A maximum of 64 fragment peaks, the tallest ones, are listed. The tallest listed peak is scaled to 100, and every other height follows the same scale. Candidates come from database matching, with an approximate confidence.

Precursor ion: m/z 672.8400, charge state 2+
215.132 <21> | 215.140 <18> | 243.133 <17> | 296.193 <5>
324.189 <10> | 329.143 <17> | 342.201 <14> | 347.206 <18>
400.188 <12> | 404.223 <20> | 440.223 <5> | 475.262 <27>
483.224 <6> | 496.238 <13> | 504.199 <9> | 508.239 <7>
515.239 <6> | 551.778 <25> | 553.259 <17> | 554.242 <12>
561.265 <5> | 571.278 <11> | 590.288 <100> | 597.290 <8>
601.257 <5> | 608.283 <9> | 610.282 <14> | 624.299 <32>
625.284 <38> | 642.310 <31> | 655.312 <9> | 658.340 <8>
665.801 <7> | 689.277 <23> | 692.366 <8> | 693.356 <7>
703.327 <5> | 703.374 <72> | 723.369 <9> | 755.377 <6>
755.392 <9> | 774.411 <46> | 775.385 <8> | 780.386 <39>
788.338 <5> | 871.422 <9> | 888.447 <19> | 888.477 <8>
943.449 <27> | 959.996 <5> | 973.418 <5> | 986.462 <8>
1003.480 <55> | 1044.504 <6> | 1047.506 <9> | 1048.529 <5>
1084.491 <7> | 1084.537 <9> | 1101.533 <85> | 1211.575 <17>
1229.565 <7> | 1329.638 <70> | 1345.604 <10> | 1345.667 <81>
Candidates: {"ELVDNAIDAGATR": "near certain"}
Mods: none
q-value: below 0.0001
Order taken from the database: E1-L2, A11-R13
Fragment matches: a2+ (215.14), b2+ (243.13), b3-H2O+ (324.19), int. VDN (329.14), b3+ (342.20), y3+ (347.21), y4+ (404.22), y5+ (475.26), y11++ (551.78), b5-H2O+ (553.26), b5-NH3+ (554.24), b5+ (571.28), y6+ (590.29), b6-H2O+ (624.30), b6-NH3+ (625.28), b6+ (642.31), y7+ (703.37), b7+ (755.39), y8+ (774.41), y9-NH3+ (871.42), y9+ (888.45), y10-NH3+ (986.46), y10+ (1003.48), y11-H2O+ (1084.54)

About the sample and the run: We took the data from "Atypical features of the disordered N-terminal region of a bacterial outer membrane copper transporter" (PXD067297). Source species: Caulobacter vibrioides NA1000. Experimental condition: strain: NA1000; medium: PYE. Enzymatic digestion was performed using trypsin. Tandem mass spectra were obtained on timsTOF Pro.